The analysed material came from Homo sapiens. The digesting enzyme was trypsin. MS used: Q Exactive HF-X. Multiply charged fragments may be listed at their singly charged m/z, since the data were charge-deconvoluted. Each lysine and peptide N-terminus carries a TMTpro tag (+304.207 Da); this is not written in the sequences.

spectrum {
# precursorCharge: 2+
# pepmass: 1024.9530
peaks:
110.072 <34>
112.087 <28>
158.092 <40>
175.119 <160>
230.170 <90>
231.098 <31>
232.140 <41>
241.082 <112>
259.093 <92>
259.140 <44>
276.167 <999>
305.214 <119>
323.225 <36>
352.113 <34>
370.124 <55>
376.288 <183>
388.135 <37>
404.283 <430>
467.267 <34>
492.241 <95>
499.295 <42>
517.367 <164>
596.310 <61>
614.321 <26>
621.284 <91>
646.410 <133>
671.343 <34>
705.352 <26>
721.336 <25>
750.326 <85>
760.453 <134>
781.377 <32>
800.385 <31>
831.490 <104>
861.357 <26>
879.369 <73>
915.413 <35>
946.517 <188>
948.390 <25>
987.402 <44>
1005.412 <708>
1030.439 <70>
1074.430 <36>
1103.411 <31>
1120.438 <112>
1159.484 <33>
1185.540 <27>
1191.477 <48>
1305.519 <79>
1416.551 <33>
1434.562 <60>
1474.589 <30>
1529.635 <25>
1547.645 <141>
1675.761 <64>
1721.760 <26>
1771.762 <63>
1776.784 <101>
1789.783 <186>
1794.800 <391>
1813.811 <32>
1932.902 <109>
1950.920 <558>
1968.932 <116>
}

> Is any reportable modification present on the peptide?
Yes. Modification list: phosphorylation on S8.

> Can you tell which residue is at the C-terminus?
R (arginine).

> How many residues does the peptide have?
A total of 15 residues.

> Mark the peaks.
y1 +R = 175.119, y2 +T = 276.167, y4 +TD = 492.241, y5 +E = 621.284, y6 +E = 750.326, y7 +E = 879.369, b1 +V = 404.283, b2 +I = 517.367, b3 +E = 646.410, b4 +N = 760.453, b5 +A = 831.490, b6 +D = 946.517, y1-NH3 = 158.092, y2-NH3 = 259.140, y7-H2O = 861.357, y8-H3PO4 = 948.390, y9-H3PO4 = 1005.412, y10-H3PO4 = 1120.438, y11-H3PO4 = 1191.477, y12-H3PO4 = 1305.519, y13-H3PO4 = 1434.562, y14-H3PO4 = 1547.645, b13-H3PO4 = 1675.761, a1 = 376.288, internal ET = 231.098, internal EE-H2O = 241.082, internal EE = 259.093, internal EEE-H2O = 370.124, internal EEE = 388.135, imm. R-NH3 = 112.087, whole tag = 305.214

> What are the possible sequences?
VIENADGS(+79.97)EEETDTR 0.99